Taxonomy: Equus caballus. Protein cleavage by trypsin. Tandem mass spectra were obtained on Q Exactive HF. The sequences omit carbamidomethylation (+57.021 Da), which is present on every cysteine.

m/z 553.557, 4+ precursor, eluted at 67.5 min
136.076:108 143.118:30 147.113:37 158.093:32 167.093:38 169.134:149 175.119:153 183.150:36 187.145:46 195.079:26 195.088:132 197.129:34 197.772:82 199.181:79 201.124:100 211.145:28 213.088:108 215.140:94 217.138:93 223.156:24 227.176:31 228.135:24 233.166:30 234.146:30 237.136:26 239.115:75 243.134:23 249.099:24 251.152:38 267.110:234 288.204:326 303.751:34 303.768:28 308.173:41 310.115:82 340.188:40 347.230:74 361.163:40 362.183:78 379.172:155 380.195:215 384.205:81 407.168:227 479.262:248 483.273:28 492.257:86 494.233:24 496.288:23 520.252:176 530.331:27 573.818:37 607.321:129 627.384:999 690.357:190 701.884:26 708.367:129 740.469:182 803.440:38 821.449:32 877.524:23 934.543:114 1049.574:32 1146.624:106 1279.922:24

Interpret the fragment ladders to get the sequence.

The precursor has m/z 553.557 and charge 4+, which gives a neutral mass of 2210.199 Da.

y ions read from the C-terminal end; the starting point is water plus a proton (19.018):
y1 175.119: +156.101 = R
y2 288.204: +113.085 = L/I
y4 530.331: +242.127 = a gap consistent with E + L/I, or K + N
y5 627.384: +97.053 = P
y6 740.469: +113.085 = L/I
y7 877.524: +137.055 = H
y9 1049.574: +172.050 = a gap consistent with D + G
y10 1146.624: +97.050 = P
Beyond the last y ion, up to the whole peptide (MH+): 1064.58 = unidentified residues

b ions, from the N-terminus, starting at a proton (1.007):
b2 267.110: +266.103 = a gap consistent with E + H
b3 380.195: +113.085 = L/I
b4 479.262: +99.067 = V
b5 607.321: +128.059 = Q
b6 708.367: +101.046 = T
b7 821.449: +113.082 = L/I
b8 934.543: +113.094 = L/I

Given the precursor mass, the b ion at 934.543 and the y ion at 1146.624 break bonds that are 131.05 apart: M

The steps fix <gap 266.103>LVQTLLMP<gap 172.050>HLP<gap 242.127>LR, where a mass stands for residues that they leave open. L is written for L/I.

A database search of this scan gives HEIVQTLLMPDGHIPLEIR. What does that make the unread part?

The gap of 266.103 is HE, calculated 266.102.
The gap of 172.050 is DG, calculated 172.048.
The gap of 242.127 is LE, calculated 242.127.
Total: 2210.188 Da calculated, 2210.199 Da from the precursor.

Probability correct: 0.99
Fragment ions:
y1-NH3: 158.093
internal GH-CO: 167.093
y1: 175.119
internal IP-CO: 183.150
internal TL-CO: 187.145
internal GH: 195.088
internal TL-H2O: 197.129
internal LL-CO: 199.181
internal IP: 211.145
internal PD: 213.088
internal TL: 215.140
internal HI-CO: 223.156
internal LL: 227.176
internal VQ: 228.135
a2: 239.115
internal EI: 243.134
b2-H2O: 249.099
internal HI: 251.152
b2: 267.110
y2: 288.204
internal GHI: 308.173
internal DGH: 310.115
internal PLE: 340.188
b3-H2O: 362.183
b3: 380.195
internal PDGH: 407.168
b4: 479.262
internal PDGHI: 520.252
y4: 530.331
y10++: 573.818
b5: 607.321
y5: 627.384
b6-H2O: 690.357
b6: 708.367
y6: 740.469
b7-H2O: 803.440
b7: 821.449
y7: 877.524
b8: 934.543
y9: 1049.574
y10: 1146.624